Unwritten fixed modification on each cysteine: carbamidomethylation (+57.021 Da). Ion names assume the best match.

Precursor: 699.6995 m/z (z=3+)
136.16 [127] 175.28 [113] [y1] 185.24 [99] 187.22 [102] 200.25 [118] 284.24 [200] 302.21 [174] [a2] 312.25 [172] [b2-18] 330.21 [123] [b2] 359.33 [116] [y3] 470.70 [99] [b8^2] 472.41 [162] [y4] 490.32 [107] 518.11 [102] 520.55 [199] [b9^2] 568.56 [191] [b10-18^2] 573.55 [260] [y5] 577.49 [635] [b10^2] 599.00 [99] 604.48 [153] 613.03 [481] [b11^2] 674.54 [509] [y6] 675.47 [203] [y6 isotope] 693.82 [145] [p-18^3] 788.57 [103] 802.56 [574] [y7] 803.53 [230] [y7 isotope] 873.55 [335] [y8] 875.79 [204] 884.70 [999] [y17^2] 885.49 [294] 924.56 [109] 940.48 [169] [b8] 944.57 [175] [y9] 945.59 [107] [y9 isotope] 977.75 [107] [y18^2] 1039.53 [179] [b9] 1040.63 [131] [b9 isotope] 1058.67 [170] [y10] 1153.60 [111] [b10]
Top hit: [Acetyl]-TWGGRPENVNAAQTTLLAR 0.85 / something unlisted 0.15
Formula: C90H145N29O29; Mass error: +0.2 ppm; Matched intensity: 79%; Bonds covered: 12 of 18; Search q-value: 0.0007; Taxon: Arabidopsis thaliana; Residues whose order the peaks leave open: G3-N8, L17-A18

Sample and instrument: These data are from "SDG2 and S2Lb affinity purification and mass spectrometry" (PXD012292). Origin (species): Arabidopsis thaliana. Conditions of this sample: material: seedlings; time: 10 days old. Proteins were digested with trypsin. Note that the instrument was Orbitrap Fusion. MS2 resolution: low (0.5 m/z tolerance).